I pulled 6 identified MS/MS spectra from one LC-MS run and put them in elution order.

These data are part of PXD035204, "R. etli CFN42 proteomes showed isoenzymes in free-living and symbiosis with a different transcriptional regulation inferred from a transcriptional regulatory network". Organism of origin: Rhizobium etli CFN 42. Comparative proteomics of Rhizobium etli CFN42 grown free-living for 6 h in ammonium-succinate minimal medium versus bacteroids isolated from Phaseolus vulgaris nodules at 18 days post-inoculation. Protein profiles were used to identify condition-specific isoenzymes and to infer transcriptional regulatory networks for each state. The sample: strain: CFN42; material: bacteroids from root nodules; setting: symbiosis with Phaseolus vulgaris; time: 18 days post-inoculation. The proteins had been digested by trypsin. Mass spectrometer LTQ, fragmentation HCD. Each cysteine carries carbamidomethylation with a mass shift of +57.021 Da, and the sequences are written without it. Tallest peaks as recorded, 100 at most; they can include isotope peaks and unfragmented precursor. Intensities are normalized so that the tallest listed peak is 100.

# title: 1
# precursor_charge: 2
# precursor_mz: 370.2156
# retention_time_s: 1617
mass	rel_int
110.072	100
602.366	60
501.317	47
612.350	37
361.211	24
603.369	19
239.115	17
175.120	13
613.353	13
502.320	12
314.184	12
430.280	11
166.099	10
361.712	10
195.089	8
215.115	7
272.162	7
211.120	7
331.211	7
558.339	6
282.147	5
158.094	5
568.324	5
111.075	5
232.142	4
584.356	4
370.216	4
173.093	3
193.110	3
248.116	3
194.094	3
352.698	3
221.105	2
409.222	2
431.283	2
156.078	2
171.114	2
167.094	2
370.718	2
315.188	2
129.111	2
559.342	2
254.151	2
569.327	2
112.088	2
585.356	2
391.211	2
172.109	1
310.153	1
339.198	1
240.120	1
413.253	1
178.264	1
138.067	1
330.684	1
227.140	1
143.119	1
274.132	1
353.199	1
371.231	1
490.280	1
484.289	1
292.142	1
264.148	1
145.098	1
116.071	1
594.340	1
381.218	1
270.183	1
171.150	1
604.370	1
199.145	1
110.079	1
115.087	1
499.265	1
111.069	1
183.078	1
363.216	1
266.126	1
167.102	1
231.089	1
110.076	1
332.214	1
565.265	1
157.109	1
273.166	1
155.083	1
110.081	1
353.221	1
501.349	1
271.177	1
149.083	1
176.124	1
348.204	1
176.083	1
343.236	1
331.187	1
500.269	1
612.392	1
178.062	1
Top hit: HTAVVGR
Reliability: confident
PTMs: none; Precursor error: +4.0 ppm; Backbone bonds with an ion: 6 of 6; From protein: Peptidoglycan binding protein (Involved in cell wall degradation) (RHE_CH01507, Q2KA26); Protein positions: 220-226
Peak labels: imm H at 110.072, imm R-NH3 at 112.088, int AV-CO at 143.119, int TA-CO at 145.098, int TA-H2O at 155.083, y1-H2O at 157.109, y1-NH3 at 158.094, int AV at 171.114, int VV-CO at 171.150, int TA at 173.093, y1 at 175.120, y1 iso1 at 176.124, int VV at 199.145, a2 at 211.120, y2-NH3 at 215.115, b2-H2O at 221.105, y2 at 232.142, b2 at 239.115, b2 iso1 at 240.120, int TAV-H2O at 254.151, int AVV at 270.183, int TAV at 272.162, int TAV iso1 at 273.166, b3-H2O at 292.142, b3 at 310.153, y3-NH3 at 314.184, y3-NH3 iso1 at 315.188, y3 at 331.211, y3 iso1 at 332.214, parent-H2O++ at 361.211, parent-H2O++ iso1 at 361.712, parent++ at 370.216, parent++ iso1 at 370.718, int TAVV at 371.231, b4-H2O at 391.211, b4 at 409.222, y4-NH3 at 413.253, y4 at 430.280, y4 iso1 at 431.283, y5-NH3 at 484.289, b5-H2O at 490.280, y5 at 501.317, y5 iso1 at 502.320, y6-H2O at 584.356, y6-H2O iso1 at 585.356, y6 at 602.366, y6 iso1 at 603.369, y6 iso2 at 604.370

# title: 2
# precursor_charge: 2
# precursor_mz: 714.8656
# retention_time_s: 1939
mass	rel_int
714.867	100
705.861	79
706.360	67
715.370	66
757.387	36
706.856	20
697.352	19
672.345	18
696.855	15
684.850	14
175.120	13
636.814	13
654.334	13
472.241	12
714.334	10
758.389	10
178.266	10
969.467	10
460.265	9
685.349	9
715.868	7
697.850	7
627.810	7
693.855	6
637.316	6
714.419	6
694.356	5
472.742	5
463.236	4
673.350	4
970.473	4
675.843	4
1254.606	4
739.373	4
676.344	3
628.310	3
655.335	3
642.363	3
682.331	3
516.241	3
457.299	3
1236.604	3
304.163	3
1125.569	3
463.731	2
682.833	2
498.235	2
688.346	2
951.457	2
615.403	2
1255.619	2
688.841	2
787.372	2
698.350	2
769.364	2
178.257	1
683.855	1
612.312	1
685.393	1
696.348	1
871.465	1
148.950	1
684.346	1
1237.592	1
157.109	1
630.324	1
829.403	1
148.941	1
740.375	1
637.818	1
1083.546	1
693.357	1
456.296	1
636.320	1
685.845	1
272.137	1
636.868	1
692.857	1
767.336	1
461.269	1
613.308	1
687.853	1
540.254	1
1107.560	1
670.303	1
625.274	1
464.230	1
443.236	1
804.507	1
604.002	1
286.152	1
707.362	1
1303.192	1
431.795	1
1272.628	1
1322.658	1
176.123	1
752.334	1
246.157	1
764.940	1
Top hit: GIVTDRDPDRER
Reliability: confident
PTMs: none; Precursor error: +3.5 ppm; Backbone bonds with an ion: 6 of 11; From protein: D-amino acid dehydrogenase (dadA, Q2JYL0); Protein positions: 236-247
Peak labels: y1-H2O at 157.109, y1 at 175.120, y1 iso1 at 176.123, int DR at 272.137, y2-H2O at 286.152, y2 at 304.163, y3-NH3 at 443.236, y3 at 460.265, y3 iso1 at 461.269, y7-H2O++ at 463.236, y7-NH3++ at 463.731, y7-NH3++ iso1 at 464.230, y7++ at 472.241, y7++ iso1 at 472.742, int PDRE at 498.235, b11++ at 627.810, b11++ iso1 at 628.310, b6 at 642.363, y5-H2O at 654.334, y5-H2O iso1 at 655.335, y5 at 672.345, y5 iso1 at 673.350, parent-H2O++ at 705.861, parent-H2O++ iso1 at 706.360, parent-H2O++ iso2 at 706.856, parent-H2O++ iso3 at 707.362, parent++ at 714.867, parent++ iso1 at 715.370, parent++ iso2 at 715.868, b7-H2O at 739.373, b7-H2O iso1 at 740.375, b7 at 757.387, b7 iso1 at 758.389, y6-H2O at 769.364, y6 at 787.372, b9-H2O at 951.457, b9 at 969.467, b9 iso1 at 970.473, b10-H2O at 1107.560, b10 at 1125.569, b11-H2O at 1236.604, b11-NH3 at 1237.592, b11 at 1254.606, b11 iso1 at 1255.619

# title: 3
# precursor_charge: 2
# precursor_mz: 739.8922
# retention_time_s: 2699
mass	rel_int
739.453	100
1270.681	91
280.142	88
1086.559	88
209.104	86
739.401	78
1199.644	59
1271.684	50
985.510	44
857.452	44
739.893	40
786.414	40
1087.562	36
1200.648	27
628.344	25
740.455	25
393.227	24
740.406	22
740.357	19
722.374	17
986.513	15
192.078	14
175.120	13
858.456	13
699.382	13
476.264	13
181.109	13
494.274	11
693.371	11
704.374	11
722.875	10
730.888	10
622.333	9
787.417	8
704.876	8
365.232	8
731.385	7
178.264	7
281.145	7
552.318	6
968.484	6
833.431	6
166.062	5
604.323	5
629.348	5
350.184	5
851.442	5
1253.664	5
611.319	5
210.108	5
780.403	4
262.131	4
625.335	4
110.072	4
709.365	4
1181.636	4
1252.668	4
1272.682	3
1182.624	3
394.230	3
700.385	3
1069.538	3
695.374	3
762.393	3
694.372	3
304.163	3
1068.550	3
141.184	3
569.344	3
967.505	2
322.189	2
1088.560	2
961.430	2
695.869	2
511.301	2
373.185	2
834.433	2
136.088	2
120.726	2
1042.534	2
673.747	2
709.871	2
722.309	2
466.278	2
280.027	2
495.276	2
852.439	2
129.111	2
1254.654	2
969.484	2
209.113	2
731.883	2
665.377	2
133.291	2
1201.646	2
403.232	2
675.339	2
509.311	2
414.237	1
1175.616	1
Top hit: AHALTQASAPQVER
Reliability: confident
PTMs: none; Precursor error: +4.1 ppm; Backbone bonds with an ion: 12 of 13; From protein: Hypothetical conserved protein (RHE_PD00247, Q8KLD5); Protein positions: 204-217
Peak labels: imm H at 110.072, y1 at 175.120, a2 at 181.109, b2 at 209.104, b2 iso1 at 210.108, b3-H2O at 262.131, b3 at 280.142, b3 iso1 at 281.145, y2 at 304.163, int HAL at 322.189, a4 at 365.232, b4 at 393.227, b4 iso1 at 394.230, y3 at 403.232, int ALTQ at 414.237, a5 at 466.278, b5-H2O at 476.264, b5 at 494.274, b5 iso1 at 495.276, b6-H2O at 604.323, y5-NH3 at 611.319, b6 at 622.333, y5 at 628.344, y5 iso1 at 629.348, a7 at 665.377, b7 at 693.371, b7 iso1 at 694.372, y13-H2O++ at 695.374, y13-H2O++ iso1 at 695.869, y6 at 699.382, y6 iso1 at 700.385, y13++ at 704.374, y13++ iso1 at 704.876, parent-H2O++ at 730.888, parent-H2O++ iso1 at 731.385, parent-H2O++ iso2 at 731.883, parent++ at 739.893, b8-H2O at 762.393, b8 at 780.403, y7 at 786.414, y7 iso1 at 787.417, b9-H2O at 833.431, b9-H2O iso1 at 834.433, b9 at 851.442, b9 iso1 at 852.439, y8 at 857.452, y8 iso1 at 858.456, y9-H2O at 967.505, y9-NH3 at 968.484, y9-NH3 iso1 at 969.484, y9 at 985.510, y9 iso1 at 986.513, y10-H2O at 1068.550, y10-NH3 at 1069.538, y10 at 1086.559, y10 iso1 at 1087.562, y10 iso2 at 1088.560, b12 at 1175.616, y11-H2O at 1181.636, y11-NH3 at 1182.624, y11 at 1199.644, y11 iso1 at 1200.648, y11 iso2 at 1201.646, y12-H2O at 1252.668, y12-NH3 at 1253.664, y12 at 1270.681, y12 iso1 at 1271.684, y12 iso2 at 1272.682

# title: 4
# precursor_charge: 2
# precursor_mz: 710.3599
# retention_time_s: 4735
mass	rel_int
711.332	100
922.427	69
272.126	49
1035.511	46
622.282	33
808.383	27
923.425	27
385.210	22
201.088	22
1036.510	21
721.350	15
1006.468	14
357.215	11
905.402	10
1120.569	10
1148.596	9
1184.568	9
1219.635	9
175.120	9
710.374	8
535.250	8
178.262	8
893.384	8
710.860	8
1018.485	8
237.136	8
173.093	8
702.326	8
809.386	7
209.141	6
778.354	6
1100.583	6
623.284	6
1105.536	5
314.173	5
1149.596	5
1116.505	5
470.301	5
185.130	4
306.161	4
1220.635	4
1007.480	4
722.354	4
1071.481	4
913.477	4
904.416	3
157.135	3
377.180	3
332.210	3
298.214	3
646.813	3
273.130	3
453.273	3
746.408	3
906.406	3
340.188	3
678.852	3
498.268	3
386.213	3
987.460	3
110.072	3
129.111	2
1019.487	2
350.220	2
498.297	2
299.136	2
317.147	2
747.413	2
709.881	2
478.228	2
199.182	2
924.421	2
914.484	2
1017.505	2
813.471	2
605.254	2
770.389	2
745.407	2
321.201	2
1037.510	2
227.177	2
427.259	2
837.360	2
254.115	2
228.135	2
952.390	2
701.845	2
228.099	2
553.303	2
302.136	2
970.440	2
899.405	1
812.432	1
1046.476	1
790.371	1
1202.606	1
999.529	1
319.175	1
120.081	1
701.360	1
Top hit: AEALLNSVSGTSDR
Reliability: confident
PTMs: none; Precursor error: +3.6 ppm; Backbone bonds with an ion: 11 of 13; From protein: Hypothetical conserved protein (RHE_CH02340, Q2K7R6); Protein positions: 781-794
Peak labels: int AL-CO at 157.135, a2 at 173.093, y1 at 175.120, int AL at 185.130, int LL-CO at 199.182, b2 at 201.088, int LL at 227.177, int LN at 228.135, b3-H2O at 254.115, b3 at 272.126, b3 iso1 at 273.130, int ALL at 298.214, a4 at 357.215, y3 at 377.180, b4 at 385.210, b4 iso1 at 386.213, int EALL at 427.259, a5 at 470.301, y4 at 478.228, b5 at 498.297, y5 at 535.250, y6-NH3 at 605.254, y6 at 622.282, y6 iso1 at 623.284, parent-H2O++ at 701.360, parent-NH3++ at 701.845, y7 at 721.350, y7 iso1 at 722.354, y8-H2O at 790.371, y8 at 808.383, y8 iso1 at 809.386, y9-H2O at 904.416, y9-NH3 at 905.402, y9-NH3 iso1 at 906.406, y9 at 922.427, y9 iso1 at 923.425, y9 iso2 at 924.421, y10-H2O at 1017.505, y10-NH3 at 1018.485, y10-NH3 iso1 at 1019.487, y10 at 1035.511, y10 iso1 at 1036.510, y10 iso2 at 1037.510, y11 at 1148.596, y11 iso1 at 1149.596, y12-NH3 at 1202.606, y12 at 1219.635, y12 iso1 at 1220.635
Probable co-eluting peptide: EALRDAMAEEMR (2+, m/z 711.33): y2 at 306.161, b3 at 314.173, y7 at 837.360, y8 at 952.390, b9 at 987.460, b10 at 1116.505

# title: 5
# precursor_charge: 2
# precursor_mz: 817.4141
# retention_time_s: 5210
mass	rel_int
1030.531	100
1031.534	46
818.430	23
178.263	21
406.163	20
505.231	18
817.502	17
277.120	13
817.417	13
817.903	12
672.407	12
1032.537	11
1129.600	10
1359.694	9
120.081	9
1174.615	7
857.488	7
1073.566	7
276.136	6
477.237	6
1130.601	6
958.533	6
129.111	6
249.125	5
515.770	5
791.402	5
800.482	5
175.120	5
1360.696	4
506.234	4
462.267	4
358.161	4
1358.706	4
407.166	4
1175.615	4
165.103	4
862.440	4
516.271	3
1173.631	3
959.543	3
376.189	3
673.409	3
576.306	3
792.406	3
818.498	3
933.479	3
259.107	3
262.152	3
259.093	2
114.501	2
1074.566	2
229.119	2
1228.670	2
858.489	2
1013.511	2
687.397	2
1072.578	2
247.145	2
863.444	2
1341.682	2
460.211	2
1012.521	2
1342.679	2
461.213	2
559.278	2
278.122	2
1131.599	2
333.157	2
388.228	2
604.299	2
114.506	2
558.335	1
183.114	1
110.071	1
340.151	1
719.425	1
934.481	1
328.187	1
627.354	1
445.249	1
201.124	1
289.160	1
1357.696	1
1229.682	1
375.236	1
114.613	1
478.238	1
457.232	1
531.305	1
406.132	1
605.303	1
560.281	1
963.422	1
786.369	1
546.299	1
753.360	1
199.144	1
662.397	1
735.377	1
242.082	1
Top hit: FEEVVPAAGSTNSAVR
Reliability: confident
PTMs: none; Precursor error: +1.8 ppm; Backbone bonds with an ion: 9 of 15; From protein: Hypothetical conserved protein (RHE_PB00140, Q2K263); Protein positions: 118-133
Peak labels: imm F at 120.081, y1 at 175.120, int VV at 199.144, int EV-CO at 201.124, int EV at 229.119, a2 at 249.125, int EE at 259.093, b2-H2O at 259.107, b2 at 277.120, b2 iso1 at 278.122, int EVV at 328.187, int EEV-H2O at 340.151, int EEV at 358.161, b3 at 406.163, b3 iso1 at 407.166, int EEVV at 457.232, a4 at 477.237, a4 iso1 at 478.238, b4 at 505.231, b4 iso1 at 506.234, y11++ at 515.770, y11++ iso1 at 516.271, y5 at 546.299, a5 at 576.306, b5 at 604.299, b5 iso1 at 605.303, y8 at 791.402, y8 iso1 at 792.406, parent++ at 817.417, y9 at 862.440, y9 iso1 at 863.444, y10 at 933.479, y10 iso1 at 934.481, y11-H2O at 1012.521, y11-NH3 at 1013.511, y11 at 1030.531, y11 iso1 at 1031.534, y11 iso2 at 1032.537, y12 at 1129.600, y12 iso1 at 1130.601, y12 iso2 at 1131.599, y13 at 1228.670, y13 iso1 at 1229.682

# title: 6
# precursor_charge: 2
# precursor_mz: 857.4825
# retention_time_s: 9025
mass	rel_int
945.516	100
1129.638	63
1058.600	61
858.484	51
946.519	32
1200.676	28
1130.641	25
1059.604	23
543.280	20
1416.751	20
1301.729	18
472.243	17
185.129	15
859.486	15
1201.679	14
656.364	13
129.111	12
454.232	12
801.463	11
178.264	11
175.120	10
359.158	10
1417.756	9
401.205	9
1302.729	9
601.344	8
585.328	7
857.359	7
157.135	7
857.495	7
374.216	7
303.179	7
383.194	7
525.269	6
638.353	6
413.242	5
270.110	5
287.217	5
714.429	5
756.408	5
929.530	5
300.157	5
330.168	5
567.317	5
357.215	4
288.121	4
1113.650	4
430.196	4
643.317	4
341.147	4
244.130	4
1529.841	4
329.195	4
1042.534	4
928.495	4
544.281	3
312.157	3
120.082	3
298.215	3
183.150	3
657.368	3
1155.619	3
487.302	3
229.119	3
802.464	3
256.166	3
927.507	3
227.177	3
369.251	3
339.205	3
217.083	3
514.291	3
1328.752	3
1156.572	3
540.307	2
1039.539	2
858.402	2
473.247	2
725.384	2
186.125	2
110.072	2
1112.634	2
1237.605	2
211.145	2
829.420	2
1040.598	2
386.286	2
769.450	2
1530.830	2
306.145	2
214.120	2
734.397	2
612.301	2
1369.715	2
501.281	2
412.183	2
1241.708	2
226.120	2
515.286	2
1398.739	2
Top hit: IAIDTAALSGSINLAGAR
Reliability: confident
PTMs: none; Precursor error: +4.9 ppm; Backbone bonds with an ion: 14 of 17; From protein: Membrane protein insertase YidC (yidC, Q2KD27); Protein positions: 87-104
Peak labels: a2 at 157.135, y1 at 175.120, b2 at 185.129, int DT at 217.083, int TAA-H2O at 226.120, int ID at 229.119, int TAA at 244.130, int AAL at 256.166, int DTA-H2O at 270.110, int DTA at 288.121, b3 at 298.215, int AID at 300.157, y3 at 303.179, int IDT-H2O at 312.157, int IDT at 330.168, int TAAL at 357.215, int DTAA at 359.158, y4 at 374.216, int AIDT at 401.205, b4 at 413.242, y5 at 487.302, b5 at 514.291, b6-H2O at 567.317, b6 at 585.328, y6 at 601.344, b7-H2O at 638.353, b7 at 656.364, b7 iso1 at 657.368, y7 at 714.429, b8 at 769.450, y8 at 801.463, y8 iso1 at 802.464, y10-H2O at 927.507, y10-NH3 at 928.495, y10 at 945.516, y10 iso1 at 946.519, y11-H2O at 1040.598, y11 at 1058.600, y11 iso1 at 1059.604, y12 at 1129.638, y12 iso1 at 1130.641, y13 at 1200.676, y13 iso1 at 1201.679, y14 at 1301.729, y14 iso1 at 1302.729, y15-H2O at 1398.739, y15 at 1416.751, y15 iso1 at 1417.756, y16 at 1529.841